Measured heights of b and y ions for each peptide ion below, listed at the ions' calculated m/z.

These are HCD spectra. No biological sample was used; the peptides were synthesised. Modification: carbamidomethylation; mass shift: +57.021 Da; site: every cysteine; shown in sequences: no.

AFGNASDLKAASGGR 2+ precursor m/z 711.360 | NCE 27
(1203.6077 192) [y13]
(1146.5862 51) [y12]
(1046.5265 69) [b11]
(1032.5432 197) [y11]
(975.4894 68) [b10]
(961.5061 542) [y10]
(904.4523 52) [b9]
(874.4741 222) [y9]
(776.3574 60) [b8]
(759.4471 325) [y8]
(675.8417 366) [y14++]
(663.2733 131) [b7]
(646.3631 331) [y7]
(602.3074 999) [y13++]
(573.7968 231) [y12++]
(548.2463 24) [b6]
(518.2681 525) [y6]
(516.7753 123) [y11++]
(481.2567 61) [y10++]
(461.2143 201) [b5]
(447.2310 225) [y5]
(437.7407 11) [y9++]
(390.1772 122) [b4]
(376.1939 170) [y4]
(289.1619 66) [y3]
(276.1343 72) [b3]
(232.1404 26) [y2]
(219.1128 143) [b2]
(175.1190 30) [y1]

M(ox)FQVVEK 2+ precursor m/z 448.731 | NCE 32
(749.4192 78) [y6]
(602.3508 185) [y5]
(474.2922 271) [y4]
(423.1697 67) [b3]
(375.2238 272) [y3]
(295.1111 53) [b2]
(276.1554 214) [y2]
(147.1128 999) [y1]

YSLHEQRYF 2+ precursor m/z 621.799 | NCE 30
(1079.5269 80) [y8]
(992.4948 121) [y7]
(914.4479 17) [b7]
(879.4108 512) [y6]
(758.3468 16) [b6]
(742.3519 644) [y5]
(630.2882 58) [b5]
(613.3093 497) [y4]
(540.2671 286) [y8++]
(539.2593 79) [b8++]
(501.2456 94) [b4]
(496.7511 240) [y7++]
(485.2507 81) [y3]
(457.7276 158) [b7++]
(440.2090 999) [y6++]
(329.1496 45) [y2]
(251.1026 170) [b2]
(166.0863 34) [y1]

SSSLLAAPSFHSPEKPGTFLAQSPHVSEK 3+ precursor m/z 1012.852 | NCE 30
(1497.7697 399) [y14]
(1331.6848 187) [y25++]
(1275.1428 462) [y24++]
(1239.6243 380) [y23++]
(1204.1057 999) [y22++]
(1095.5793 191) [y10]
(1038.5291 184) [y19++]
(982.4952 498) [y9]
(911.4581 291) [y8]
(783.3995 370) [y7]
(749.3884 279) [y14++]
(696.3675 382) [y6]
(630.3457 194) [b7]
(559.3086 251) [b6]
(488.2715 343) [b5]
(375.1874 814) [b4]
(363.1874 388) [y3]
(262.1034 430) [b3]
(147.1128 120) [y1]

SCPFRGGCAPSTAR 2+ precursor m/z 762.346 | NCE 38
(1349.5725 24) [b13]
(1278.5354 18) [b12]
(993.4030 88) [b9]
(876.3992 171) [y9]
(819.3777 30) [y8]
(762.3563 999) [y7]
(762.3351 999) [b7]
(648.2922 41) [b5]
(638.8144 90) [y12++]
(602.3256 24) [y6]
(531.2885 70) [y5]
(248.0699 95) [b2]
(246.1561 26) [y2]
(175.1190 169) [y1]

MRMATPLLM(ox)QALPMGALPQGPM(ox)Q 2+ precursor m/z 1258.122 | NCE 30
(1842.9460 86) [b17]
(1729.8621 18) [b16]
(1601.8035 13) [b14]
(1373.7102 221) [b12]
(1260.6261 40) [b11]
(1255.6173 20) [y12]
(1189.5890 21) [b10]
(1142.5333 184) [y11]
(1061.5304 34) [b9]
(1045.4805 8) [y10]
(914.4951 44) [b8]
(865.4346 14) [b16++]
(857.4186 8) [y8]
(801.4109 24) [b7]
(801.4053 24) [b14++]
(786.3815 91) [y7]
(673.2974 999) [y6]
(591.2742 87) [b5]
(576.2446 18) [y5]
(490.2265 27) [b4]
(448.1860 340) [y4]
(419.1894 8) [b3]
(391.1646 230) [y3]
(294.1118 61) [y2]
(288.1489 12) [b2]
(147.0764 22) [y1]

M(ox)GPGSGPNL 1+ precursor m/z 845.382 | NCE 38
(698.3468 94) [y8]
(641.3253 572) [y7]
(544.2725 42) [y6]
(503.1919 58) [b6]
(487.2511 48) [y5]
(446.1704 86) [b5]
(400.2191 259) [y4]
(359.1384 135) [b4]
(343.1976 999) [y3]
(302.1169 164) [b3]
(246.1448 288) [y2]
(205.0641 348) [b2]

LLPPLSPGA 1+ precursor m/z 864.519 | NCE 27
(751.4349 6) [y8]
(718.4498 7) [b7]
(638.3508 999) [y7]
(621.3970 133) [b6]
(541.2980 21) [y6]
(534.3650 10) [b5]
(421.2809 10) [b4]
(331.1612 16) [y4]
(324.2282 11) [b3]
(244.1292 19) [y3]
(227.1754 13) [b2]

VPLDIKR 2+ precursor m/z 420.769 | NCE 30
(741.4617 207) [y6]
(644.4090 319) [y5]
(531.3250 291) [y4]
(425.2395 11) [b4]
(416.2980 92) [y3]
(371.2345 999) [y6++]
(322.7081 37) [y5++]
(303.2139 15) [y2]
(266.1661 15) [y4++]
(197.1284 59) [b2]
(175.1190 89) [y1]

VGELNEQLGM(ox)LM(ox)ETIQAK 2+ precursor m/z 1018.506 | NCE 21
(1690.8026 231) [b15]
(1637.7874 98) [y14]
(1523.7444 149) [y13]
(1476.6709 107) [b13]
(1394.7018 288) [y12]
(1347.6283 112) [b12]
(1266.6432 353) [y11]
(1200.5929 97) [b11]
(1153.5592 999) [y10]
(1096.5377 132) [y9]
(1087.5088 121) [b10]
(949.5023 227) [y8]
(940.4734 171) [b9]
(940.4606 171) [y16++]
(883.4520 484) [b8]
(875.9393 154) [y15++]
(836.4182 198) [y7]
(819.3973 247) [y14++]
(770.3679 115) [b7]
(689.3828 140) [y6]
(642.3093 136) [b6]
(560.3402 136) [y5]
(513.2667 79) [b5]
(459.2926 178) [y4]
(399.2238 94) [b4]
(346.2085 431) [y3]
(218.1499 208) [y2]
(147.1128 135) [y1]

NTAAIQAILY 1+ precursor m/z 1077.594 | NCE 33
(896.5200 6) [b9]
(783.4359 65) [b8]
(670.3519 452) [b7]
(599.3148 139) [b6]
(471.2562 287) [b5]
(358.1721 999) [b4]
(287.1350 378) [b3]
(216.0979 387) [b2]

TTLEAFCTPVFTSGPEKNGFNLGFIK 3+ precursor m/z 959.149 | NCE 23
(1755.9065 26) [y16]
(1608.8380 22) [y15]
(1507.7904 36) [y14]
(1420.7583 33) [y13]
(1363.7368 37) [y12]
(1337.1727 105) [y24++]
(1308.6256 23) [b24++]
(1280.6306 331) [y23++]
(1216.1094 697) [y22++]
(1180.5908 906) [y21++]
(1137.6415 22) [y10]
(1107.0566 999) [y20++]
(1027.0413 612) [y19++]
(1009.5466 53) [y9]
(976.5175 875) [y18++]
(927.9911 37) [y17++]
(924.4131 51) [b8]
(895.5036 43) [y8]
(878.4568 124) [y16++]
(823.3655 79) [b7]
(804.9227 84) [y15++]
(754.3988 62) [y14++]
(710.8828 40) [y13++]
(691.4138 26) [y6]
(682.3721 23) [y12++]
(663.3348 206) [b6]
(577.3708 40) [y5]
(516.2664 410) [b5]
(464.2867 83) [y4]
(445.2293 566) [b4]
(407.2653 23) [y3]
(316.1867 162) [b3]
(260.1969 56) [y2]
(203.1026 433) [b2]
(147.1128 40) [y1]

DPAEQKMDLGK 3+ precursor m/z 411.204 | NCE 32
(819.4393 187) [y7]
(800.3607 42) [b7]
(691.3807 428) [y6]
(669.3203 46) [b6]
(563.2858 960) [y5]
(558.7896 113) [y10++]
(510.2632 532) [y9++]
(474.7446 80) [y8++]
(432.2453 715) [y4]
(410.2233 148) [y7++]
(400.6840 94) [b7++]
(346.1940 148) [y6++]
(317.2183 986) [y3]
(284.1241 193) [b3]
(282.1465 45) [y5++]
(213.0870 400) [b2]
(204.1343 999) [y2]
(159.1128 77) [y3++]
(147.1128 810) [y1]

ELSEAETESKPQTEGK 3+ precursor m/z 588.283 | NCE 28
(1104.5531 30) [y10]
(1003.5055 30) [y9]
(874.4629 72) [y8]
(817.3994 43) [y15++]
(787.4308 25) [y7]
(760.8574 964) [y14++]
(717.3414 318) [y13++]
(659.3359 190) [y6]
(652.8201 999) [y12++]
(617.3015 460) [y11++]
(552.7802 486) [y10++]
(502.2564 75) [y9++]
(459.2086 14) [b4]
(437.7351 68) [y8++]
(434.2245 19) [y4]
(330.1716 22) [y6++]
(330.1660 22) [b3]
(243.1339 120) [b2]
(204.1343 78) [y2]
(147.1128 39) [y1]